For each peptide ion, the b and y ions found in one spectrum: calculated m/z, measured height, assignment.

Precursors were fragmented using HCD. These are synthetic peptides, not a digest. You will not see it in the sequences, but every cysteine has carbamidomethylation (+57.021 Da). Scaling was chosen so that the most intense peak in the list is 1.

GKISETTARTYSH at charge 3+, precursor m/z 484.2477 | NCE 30
156.077,0.38 [y1] 186.124,0.53 [b2] 243.109,0.12 [y2] 299.208,0.16 [b3] 468.730,0.12 [y8^2] 533.252,0.13 [y9^2]
576.768,1.00 [y10^2] 633.310,0.86 [y11^2] 648.333,0.06 [b12^2] 663.321,0.04 [y5] 734.358,0.06 [y6] 835.406,0.08 [y7]
936.453,0.10 [y8] 1152.528,0.07 [y10]

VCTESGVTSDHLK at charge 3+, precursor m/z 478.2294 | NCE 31
147.113,0.17 [y1] 260.106,0.18 [b2] 260.197,0.15 [y2] 300.161,0.04 [y5^2] 350.685,0.25 [y6^2] 361.154,0.03 [b3]
397.256,0.17 [y3] 400.219,0.02 [y7^2] 472.246,0.05 [y9^2] 512.283,0.12 [y4] 536.767,0.03 [y10^2] 587.291,0.08 [y11^2]
599.315,0.46 [y5] 634.250,0.18 [b6] 667.306,0.19 [y12^2] 700.362,1.00 [y6] 799.431,0.09 [y7] 856.452,0.19 [y8]
943.484,0.40 [y9] 1072.527,0.11 [y10] 1173.575,0.02 [y11]

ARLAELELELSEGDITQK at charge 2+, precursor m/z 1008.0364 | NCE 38
147.113,0.27 [y1] 228.146,0.08 [b2] 275.171,0.22 [y2] 341.230,0.02 [b3] 376.219,0.57 [y3] 412.267,0.03 [b4]
489.303,0.18 [y4] 541.309,0.27 [b5] 569.827,0.02 [b10^2] 604.330,0.07 [y5] 613.343,0.02 [b11^2] 654.393,0.15 [b6]
661.352,0.13 [y6] 763.888,0.03 [b14^2] 783.436,0.59 [b7] 790.394,0.04 [y7] 877.426,0.10 [y8] 896.520,0.35 [b8]
990.510,0.13 [y9] 1025.563,0.96 [b9] 1138.647,0.34 [b10] 1225.679,0.14 [b11] 1354.721,0.22 [b12] 1411.743,0.03 [b13]
1526.770,1.00 [b14] 1740.901,0.02 [b16]

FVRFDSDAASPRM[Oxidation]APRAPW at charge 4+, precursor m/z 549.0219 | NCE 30
205.097,0.23 [y1] 247.144,0.06 [b2] 302.150,0.05 [y2] 333.174,0.10 [b5^2] 376.690,0.05 [b6^2] 403.245,0.03 [b3]
434.203,0.19 [b7^2] 469.722,0.08 [b8^2] 549.287,0.55 [y9^2] 592.803,0.54 [y10^2] 607.634,0.03 [b16^3] 626.341,0.07 [y5]
628.322,1.00 [y11^2] 649.648,0.32 [y17^3] 663.840,0.55 [y12^2] 665.341,0.24 [b5] 682.671,0.32 [y18^3] 697.378,0.03 [y6]
721.354,0.25 [y13^2] 752.373,0.09 [b6] 764.870,0.11 [y14^2] 867.400,0.39 [b7] 938.437,0.13 [b8] 1009.474,0.03 [b9]

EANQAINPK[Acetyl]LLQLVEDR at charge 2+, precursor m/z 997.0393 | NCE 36
175.119,0.20 [y1] 201.087,0.08 [b2] 290.146,0.14 [y2] 315.130,0.11 [b3] 419.188,0.18 [y3] 443.188,0.05 [b4]
514.226,0.16 [b5] 518.257,0.12 [y4] 626.867,0.04 [y10^2] 631.341,0.17 [y5] 759.400,0.14 [y6] 872.484,0.22 [y7]
985.568,0.25 [y8] 1155.673,0.08 [y9] 1252.726,1.00 [y10] 1366.769,0.73 [y11] 1479.853,0.26 [y12] 1550.890,0.12 [y13]